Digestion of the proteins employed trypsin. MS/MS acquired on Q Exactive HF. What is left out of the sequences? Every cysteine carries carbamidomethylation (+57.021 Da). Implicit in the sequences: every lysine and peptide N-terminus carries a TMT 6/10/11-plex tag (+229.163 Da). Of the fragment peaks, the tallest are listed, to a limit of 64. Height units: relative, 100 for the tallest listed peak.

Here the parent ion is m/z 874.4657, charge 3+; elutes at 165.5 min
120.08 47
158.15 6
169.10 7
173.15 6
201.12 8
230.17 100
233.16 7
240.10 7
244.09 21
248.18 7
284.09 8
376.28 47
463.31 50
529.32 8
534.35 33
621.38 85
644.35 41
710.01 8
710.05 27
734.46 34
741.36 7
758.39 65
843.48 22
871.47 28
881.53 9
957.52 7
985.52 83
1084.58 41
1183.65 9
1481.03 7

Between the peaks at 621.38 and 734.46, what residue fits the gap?
A gap of 113.08 fits leucine or isoleucine (L/I), residue mass 113.08.

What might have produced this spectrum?
#1 LGEDNINVVEGNEQFISASK | 99%

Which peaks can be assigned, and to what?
{"y1": 376.28, "y2": 463.31, "y3": 534.35, "y4": 621.38, "y5": 734.46, "y6": 881.53, "b3": 529.32, "b4": 644.35, "b5": 758.39, "b6": 871.47, "b7": 985.52, "b8": 1084.58, "b9": 1183.65, "b5-NH3": 741.36, "a6": 843.48, "a7": 957.52, "int(IS)": 201.12, "int(NE)": 244.09, "F immonium": 120.08, "whole tag": 230.17}

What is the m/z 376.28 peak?
m/z 376.28, ion y1, the last residue (K), charge 1+.

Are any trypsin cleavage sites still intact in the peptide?
The peptide contains none.